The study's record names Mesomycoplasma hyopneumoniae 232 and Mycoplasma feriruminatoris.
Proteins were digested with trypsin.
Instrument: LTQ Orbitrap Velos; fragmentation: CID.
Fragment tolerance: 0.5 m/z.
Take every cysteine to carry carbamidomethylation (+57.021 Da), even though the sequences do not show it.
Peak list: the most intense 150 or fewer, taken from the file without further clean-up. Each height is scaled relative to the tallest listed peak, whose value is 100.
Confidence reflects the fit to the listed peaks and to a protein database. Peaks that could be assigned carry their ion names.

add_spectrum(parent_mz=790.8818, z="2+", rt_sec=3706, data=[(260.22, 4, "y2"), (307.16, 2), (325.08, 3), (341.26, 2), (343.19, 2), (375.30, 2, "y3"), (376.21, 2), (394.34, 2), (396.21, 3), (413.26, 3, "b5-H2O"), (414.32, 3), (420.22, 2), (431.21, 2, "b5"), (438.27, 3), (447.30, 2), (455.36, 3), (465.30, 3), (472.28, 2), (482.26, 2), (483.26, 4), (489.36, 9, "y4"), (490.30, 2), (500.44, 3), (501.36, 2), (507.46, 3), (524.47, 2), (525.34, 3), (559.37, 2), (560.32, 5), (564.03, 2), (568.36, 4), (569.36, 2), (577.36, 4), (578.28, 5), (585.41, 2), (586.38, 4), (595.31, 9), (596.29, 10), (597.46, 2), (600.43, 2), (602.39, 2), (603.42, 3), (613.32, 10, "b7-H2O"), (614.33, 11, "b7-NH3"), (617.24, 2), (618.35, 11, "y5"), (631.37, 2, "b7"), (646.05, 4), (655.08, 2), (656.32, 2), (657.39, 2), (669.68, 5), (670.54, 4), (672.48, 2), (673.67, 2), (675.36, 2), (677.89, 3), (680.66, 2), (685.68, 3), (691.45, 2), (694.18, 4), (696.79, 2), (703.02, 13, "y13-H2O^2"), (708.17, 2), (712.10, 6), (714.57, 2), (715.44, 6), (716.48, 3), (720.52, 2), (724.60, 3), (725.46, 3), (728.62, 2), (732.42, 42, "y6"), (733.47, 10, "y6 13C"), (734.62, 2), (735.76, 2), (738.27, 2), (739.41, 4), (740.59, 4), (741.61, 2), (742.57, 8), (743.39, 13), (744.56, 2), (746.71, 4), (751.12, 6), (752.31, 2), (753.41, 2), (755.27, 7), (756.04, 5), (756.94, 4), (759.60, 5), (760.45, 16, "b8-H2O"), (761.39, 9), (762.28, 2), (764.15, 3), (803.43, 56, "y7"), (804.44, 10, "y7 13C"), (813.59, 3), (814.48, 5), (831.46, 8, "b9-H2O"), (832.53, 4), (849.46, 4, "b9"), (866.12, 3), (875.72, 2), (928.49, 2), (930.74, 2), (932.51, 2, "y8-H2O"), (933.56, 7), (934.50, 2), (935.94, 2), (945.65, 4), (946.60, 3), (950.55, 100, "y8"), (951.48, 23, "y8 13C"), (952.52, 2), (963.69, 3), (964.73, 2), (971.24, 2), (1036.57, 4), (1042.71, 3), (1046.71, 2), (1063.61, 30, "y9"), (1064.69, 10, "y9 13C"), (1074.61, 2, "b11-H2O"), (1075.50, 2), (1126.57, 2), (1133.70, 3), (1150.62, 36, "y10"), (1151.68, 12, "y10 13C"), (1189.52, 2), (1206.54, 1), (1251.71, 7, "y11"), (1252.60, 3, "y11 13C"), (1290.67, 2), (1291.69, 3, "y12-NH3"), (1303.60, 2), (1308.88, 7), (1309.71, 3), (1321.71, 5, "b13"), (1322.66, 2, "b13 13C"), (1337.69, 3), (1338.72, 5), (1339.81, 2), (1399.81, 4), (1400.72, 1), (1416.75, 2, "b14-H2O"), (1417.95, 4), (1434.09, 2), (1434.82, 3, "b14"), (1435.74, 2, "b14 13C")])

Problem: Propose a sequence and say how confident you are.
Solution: ASNGTSLFANENDLK
Estimated probability: 0.99
Runners-up: none close

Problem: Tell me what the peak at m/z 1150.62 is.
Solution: The identity of the m/z 1150.62 peak is y10: the last 10 residues (SLFANENDLK), charge 1+.